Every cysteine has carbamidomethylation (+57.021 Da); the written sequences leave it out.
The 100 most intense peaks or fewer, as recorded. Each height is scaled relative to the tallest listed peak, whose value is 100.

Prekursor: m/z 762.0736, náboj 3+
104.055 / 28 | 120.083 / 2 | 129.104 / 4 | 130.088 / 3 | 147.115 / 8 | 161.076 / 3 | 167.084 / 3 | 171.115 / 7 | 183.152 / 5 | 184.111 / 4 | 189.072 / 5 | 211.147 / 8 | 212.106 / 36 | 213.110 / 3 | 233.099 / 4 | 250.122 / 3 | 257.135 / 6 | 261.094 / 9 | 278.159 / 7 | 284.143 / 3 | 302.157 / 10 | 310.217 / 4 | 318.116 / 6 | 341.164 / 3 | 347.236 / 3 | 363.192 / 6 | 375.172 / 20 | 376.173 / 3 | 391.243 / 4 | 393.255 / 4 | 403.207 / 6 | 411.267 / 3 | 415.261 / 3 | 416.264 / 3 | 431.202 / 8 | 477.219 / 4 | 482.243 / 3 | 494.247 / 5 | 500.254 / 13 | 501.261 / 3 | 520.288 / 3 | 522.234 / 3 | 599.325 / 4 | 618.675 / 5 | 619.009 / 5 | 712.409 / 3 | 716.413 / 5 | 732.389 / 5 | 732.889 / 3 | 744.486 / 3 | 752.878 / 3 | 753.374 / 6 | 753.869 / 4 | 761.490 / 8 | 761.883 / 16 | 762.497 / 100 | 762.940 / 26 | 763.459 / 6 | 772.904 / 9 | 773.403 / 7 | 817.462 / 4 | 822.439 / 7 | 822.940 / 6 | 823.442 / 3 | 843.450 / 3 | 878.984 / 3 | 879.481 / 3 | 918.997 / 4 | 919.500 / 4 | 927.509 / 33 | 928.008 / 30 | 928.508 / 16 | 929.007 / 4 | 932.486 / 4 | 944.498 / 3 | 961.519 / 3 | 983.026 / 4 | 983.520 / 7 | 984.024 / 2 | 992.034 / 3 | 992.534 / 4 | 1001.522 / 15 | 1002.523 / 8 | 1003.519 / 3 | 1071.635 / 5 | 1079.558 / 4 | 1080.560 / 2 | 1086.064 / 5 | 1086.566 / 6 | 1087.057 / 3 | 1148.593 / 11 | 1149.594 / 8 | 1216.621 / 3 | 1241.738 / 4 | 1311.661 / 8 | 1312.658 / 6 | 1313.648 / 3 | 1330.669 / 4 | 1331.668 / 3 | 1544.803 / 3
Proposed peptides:
  LGMEPLVTINHFDTPVELMK (0.99)
Calculated mass: 2283.1643 Da | Mass error: +15.2 ppm | Share of listed intensity explained: 40% | Bonds covered: 17 of 19 | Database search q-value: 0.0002 | Measured neutral mass: 2283.199 Da
What each peak is: 104.055 [immonium M] | 120.083 [immonium F] | 129.104 [y1-H2O] | 130.088 [y1-NH3] | 147.115 [y1] | 171.115 [b2] | 278.159 [y2] | 302.157 [b3] | 310.217 [internal PLV] | 318.116 [internal GME] | 391.243 [y3] | 403.207 [a4] | 411.267 [internal PLVT] | 431.202 [b4] | 520.288 [y4] | 716.413 [y6] | 772.904 [y13++] | 773.403 [y13++ isotope] | 817.462 [y7] | 822.439 [y14++] | 822.940 [y14++ isotope] | 823.442 [y14++ 2nd isotope] | 878.984 [y15++] | 879.481 [y15++ isotope] | 918.997 [y16-NH3++] | 919.500 [y16-NH3++ isotope] | 927.509 [y16++] | 928.008 [y16++ isotope] | 928.508 [y16++ 2nd isotope] | 929.007 [y16++ 3rd isotope] | 932.486 [y8] | 983.026 [y17-H2O++] | 983.520 [y17-NH3++] | 984.024 [y17-NH3++ isotope] | 992.034 [y17++] | 992.534 [y17++ isotope] | 1079.558 [y9] | 1080.560 [y9 isotope] | 1086.064 [y19++] | 1086.566 [y19++ isotope] | 1216.621 [y10] | 1330.669 [y11] | 1331.668 [y11 isotope] | 1544.803 [y13]

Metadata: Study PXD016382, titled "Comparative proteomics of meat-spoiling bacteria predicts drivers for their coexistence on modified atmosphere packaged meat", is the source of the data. Sample details: material: bacterial cells; medium: meat simulation medium; time: exponential growth phase. Digestion was done with trypsin. The peptide ions were fragmented by HCD; the mass spectrometer was Q Exactive HF-X.